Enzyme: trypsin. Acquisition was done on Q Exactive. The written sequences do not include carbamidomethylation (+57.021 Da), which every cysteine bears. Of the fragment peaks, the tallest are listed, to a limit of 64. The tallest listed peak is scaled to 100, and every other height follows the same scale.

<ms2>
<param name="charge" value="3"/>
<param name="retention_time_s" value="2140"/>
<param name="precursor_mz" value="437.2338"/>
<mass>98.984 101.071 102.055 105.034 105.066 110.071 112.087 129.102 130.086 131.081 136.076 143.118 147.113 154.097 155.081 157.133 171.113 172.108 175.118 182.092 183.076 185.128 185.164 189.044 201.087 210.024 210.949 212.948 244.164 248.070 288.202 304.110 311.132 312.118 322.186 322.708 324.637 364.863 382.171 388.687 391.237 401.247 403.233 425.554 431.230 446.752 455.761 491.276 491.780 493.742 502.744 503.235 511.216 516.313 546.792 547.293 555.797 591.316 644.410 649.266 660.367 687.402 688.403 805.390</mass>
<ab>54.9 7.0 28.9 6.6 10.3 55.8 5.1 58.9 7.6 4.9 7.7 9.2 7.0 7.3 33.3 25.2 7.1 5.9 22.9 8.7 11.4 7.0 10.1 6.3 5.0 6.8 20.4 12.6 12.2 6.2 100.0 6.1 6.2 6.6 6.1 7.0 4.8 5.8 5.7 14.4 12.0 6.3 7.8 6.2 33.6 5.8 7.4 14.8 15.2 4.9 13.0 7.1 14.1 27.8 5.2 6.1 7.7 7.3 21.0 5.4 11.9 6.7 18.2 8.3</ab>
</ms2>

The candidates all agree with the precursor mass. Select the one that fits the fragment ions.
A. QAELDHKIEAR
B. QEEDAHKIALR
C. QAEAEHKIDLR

Choice C (QAEAEHKIDLR). Matched b and y ion counts: 4 for A, 3 for B and 11 for C.

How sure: 99%
Fragment assignments:
175.118 y1 +R
288.202 y2 +L
403.233 y3 +D
516.313 y4 +I
644.410 y5 +K
322.708 y5++
391.237 y6++ +H
455.761 y7++ +E
491.276 y8++ +A
555.797 y9++ +E
591.316 y10++ +A
446.752 y7-H2O++
546.792 y9-H2O++
182.092 b2-H2O
183.076 b2-NH3
311.132 b3-H2O
312.118 b3-NH3
382.171 b4-H2O
511.216 b5-H2O
324.637 b6-H2O++
388.687 b7-H2O++
502.744 b9-H2O++
503.235 b9-NH3++
101.071 a1
172.108 a2
431.230 p-H2O+++
201.087 internal AE
102.055 imm. E
110.071 imm. H
112.087 imm. R-NH3
491.780 y8++ M+1
547.293 y9-H2O++ M+1